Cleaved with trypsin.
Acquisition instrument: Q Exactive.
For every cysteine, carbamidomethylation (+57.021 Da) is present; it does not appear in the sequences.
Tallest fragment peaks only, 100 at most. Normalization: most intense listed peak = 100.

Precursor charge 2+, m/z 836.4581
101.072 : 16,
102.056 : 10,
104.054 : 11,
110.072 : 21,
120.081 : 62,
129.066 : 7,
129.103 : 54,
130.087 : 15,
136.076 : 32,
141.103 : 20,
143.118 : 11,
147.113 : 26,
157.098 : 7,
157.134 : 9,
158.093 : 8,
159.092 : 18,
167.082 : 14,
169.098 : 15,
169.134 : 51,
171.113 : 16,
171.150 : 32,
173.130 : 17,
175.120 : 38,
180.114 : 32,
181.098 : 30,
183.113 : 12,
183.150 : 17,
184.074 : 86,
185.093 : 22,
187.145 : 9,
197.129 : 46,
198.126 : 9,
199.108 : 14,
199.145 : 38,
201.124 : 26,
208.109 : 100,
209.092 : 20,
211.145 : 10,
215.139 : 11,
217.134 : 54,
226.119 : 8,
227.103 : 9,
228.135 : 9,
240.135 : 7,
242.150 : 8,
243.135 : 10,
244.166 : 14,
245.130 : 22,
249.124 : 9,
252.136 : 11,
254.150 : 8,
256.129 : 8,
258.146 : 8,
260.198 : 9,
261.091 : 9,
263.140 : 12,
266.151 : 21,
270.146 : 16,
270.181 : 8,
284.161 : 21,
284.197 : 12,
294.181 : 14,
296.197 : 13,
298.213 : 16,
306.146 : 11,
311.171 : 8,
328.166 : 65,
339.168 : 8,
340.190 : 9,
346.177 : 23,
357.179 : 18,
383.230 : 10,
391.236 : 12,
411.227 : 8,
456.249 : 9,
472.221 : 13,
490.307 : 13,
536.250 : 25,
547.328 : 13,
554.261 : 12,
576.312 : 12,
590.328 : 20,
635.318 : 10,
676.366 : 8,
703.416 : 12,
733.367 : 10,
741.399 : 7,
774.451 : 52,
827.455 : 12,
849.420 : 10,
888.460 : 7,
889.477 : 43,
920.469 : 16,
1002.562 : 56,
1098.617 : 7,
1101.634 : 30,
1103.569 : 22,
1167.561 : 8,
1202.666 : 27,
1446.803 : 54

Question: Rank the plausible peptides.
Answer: QPPFTVLDALSASGLR
Match confidence: 0.99

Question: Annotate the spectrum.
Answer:
175.120 y_1
590.328 y_6
703.416 y_7
774.451 y_8
889.477 y_9
1002.562 y_10
1101.634 y_11
1446.803 y_14
226.119 b_2
158.093 y_1-NH3
208.109 b_2-H2O
209.092 b_2-NH3
306.146 b_3-NH3
554.261 b_5-NH3
101.072 a_1
198.126 a_2
827.455 precursor-H2O++
240.135 SGL-H2O internal
258.146 SGL internal
328.166 PFT-H2O internal
346.177 PFT internal
120.081 Imm-F

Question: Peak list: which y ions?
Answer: y1, y6, y7, y8, y9, y10, y11 and y14.

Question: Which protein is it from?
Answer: tRNA (guanine(26)-N(2))-dimethyltransferase (NCU06336, Q7S9X0), residues 206 to 221.

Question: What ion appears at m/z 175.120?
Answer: The peak at m/z 175.120 is y_1: the last residue (R), charge 1+.